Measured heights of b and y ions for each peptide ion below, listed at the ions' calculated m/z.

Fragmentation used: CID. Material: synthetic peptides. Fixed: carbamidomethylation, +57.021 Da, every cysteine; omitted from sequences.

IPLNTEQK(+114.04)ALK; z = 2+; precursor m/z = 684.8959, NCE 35
* 211.144 | 0.020 = b2
* 260.197 | 0.020 = y2
* 324.228 | 0.020 = b3
* 331.234 | 0.030 = y3
* 438.271 | 0.030 = b4
* 519.783 | 0.010 = b8(2+)
* 523.285 | 0.020 = y8(2+)
* 539.319 | 0.020 = b5
* 555.301 | 0.040 = b9(2+)
* 573.372 | 0.040 = y4
* 579.828 | 0.070 = y9(2+)
* 611.843 | 0.020 = b10(2+)
* 628.354 | 1.000 = y10(2+)
* 668.361 | 0.050 = b6
* 701.430 | 0.050 = y5
* 796.420 | 0.020 = b7
* 830.473 | 0.070 = y6
* 931.521 | 0.110 = y7
* 1038.558 | 0.020 = b8
* 1045.564 | 0.160 = y8
* 1109.595 | 0.060 = b9
* 1158.648 | 0.090 = y9
* 1222.679 | 0.070 = b10
* 1255.700 | 0.020 = y10

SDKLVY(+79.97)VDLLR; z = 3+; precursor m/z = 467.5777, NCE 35
* 175.119 | 0.100 = y1
* 201.147 | 0.050 = y3(2+)
* 203.066 | 0.030 = b2
* 258.661 | 0.220 = y4(2+)
* 272.160 | 0.050 = b5(2+)
* 288.203 | 0.330 = y2
* 308.195 | 0.100 = y5(2+)
* 331.161 | 0.040 = b3
* 393.675 | 0.340 = b6(2+)
* 401.287 | 0.420 = y3
* 429.710 | 0.570 = y6(2+)
* 443.210 | 0.290 = b7(2+)
* 444.245 | 0.090 = b4
* 479.244 | 0.060 = y7(2+)
* 500.723 | 0.460 = b8(2+)
* 516.314 | 1.000 = y4
* 535.786 | 0.030 = y8(2+)
* 543.314 | 0.570 = b5
* 557.265 | 0.190 = b9(2+)
* 599.833 | 0.250 = y9(2+)
* 613.807 | 0.060 = b10(2+)
* 615.382 | 0.250 = y5
* 657.347 | 0.020 = y10(2+)
* 786.343 | 0.480 = b6
* 858.412 | 0.120 = y6
* 885.412 | 0.030 = b7
* 1000.439 | 0.040 = b8

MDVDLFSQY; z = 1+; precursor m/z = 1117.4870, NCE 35
* 397.172 | 0.030 = y3
* 461.170 | 0.090 = b4
* 544.240 | 0.200 = y4
* 574.254 | 0.150 = b5
* 657.324 | 0.090 = y5
* 721.323 | 0.690 = b6
* 772.351 | 0.070 = y6
* 808.355 | 0.270 = b7
* 871.420 | 0.040 = y7
* 936.413 | 1.000 = b8
* 986.447 | 0.010 = y8